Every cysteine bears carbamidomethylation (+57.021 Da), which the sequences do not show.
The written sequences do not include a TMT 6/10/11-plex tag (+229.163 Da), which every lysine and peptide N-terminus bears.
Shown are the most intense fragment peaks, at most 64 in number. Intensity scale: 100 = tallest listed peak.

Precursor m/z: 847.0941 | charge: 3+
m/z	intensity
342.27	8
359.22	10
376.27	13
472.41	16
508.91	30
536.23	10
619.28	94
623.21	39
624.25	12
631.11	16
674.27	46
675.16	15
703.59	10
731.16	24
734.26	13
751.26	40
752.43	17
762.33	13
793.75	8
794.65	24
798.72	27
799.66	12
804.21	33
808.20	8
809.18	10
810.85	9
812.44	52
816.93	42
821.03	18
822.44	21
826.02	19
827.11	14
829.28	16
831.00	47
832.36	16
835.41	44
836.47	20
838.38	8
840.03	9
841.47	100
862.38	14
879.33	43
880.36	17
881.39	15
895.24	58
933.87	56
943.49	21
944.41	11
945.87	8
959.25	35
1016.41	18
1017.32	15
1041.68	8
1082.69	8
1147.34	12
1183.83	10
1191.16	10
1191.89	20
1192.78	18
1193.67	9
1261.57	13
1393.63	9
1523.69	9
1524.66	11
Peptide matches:
#1 EVTDGIVSTFNMHQQSCK [very strong]
Elemental formula: C102[13C]8H177N27[15N]2O35S2
Precursor error: -0.3 ppm
Bonds covered: 11 of 17
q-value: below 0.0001
Species: Mus musculus
Neutral mass: 2538.260 Da
Residues the ladder does not order: E1-V2, T3-D4, I6-V7, S8-F10, C17-K18
Interpreted peaks:
y2	536.23
y3	623.21
y4	751.26
y5	879.33
y6	1016.41
y6++	508.91
y7	1147.34
y8	1261.57
y11++	798.72
y14++	933.87
y16++	1041.68
b4	674.27
b5	731.16
b7	943.49
b12	1523.69
b12++	762.33
b13++	831.00
b14++	895.24
b15++	959.25
y4-NH3	734.26
y5-NH3	862.38
b1 or y1-NH3	359.22
y1 or y4++	376.27
y3 iso1	624.25
b4 iso1	675.16
y4 iso1	752.43
y5 iso1	880.36
b7 iso1	944.41

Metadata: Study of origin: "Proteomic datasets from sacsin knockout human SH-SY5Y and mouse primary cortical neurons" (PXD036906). Sample species: Mus musculus. The sample was digested using trypsin. Peptides were fragmented with CID. The fragment scans are low resolution (about ±0.5 m/z).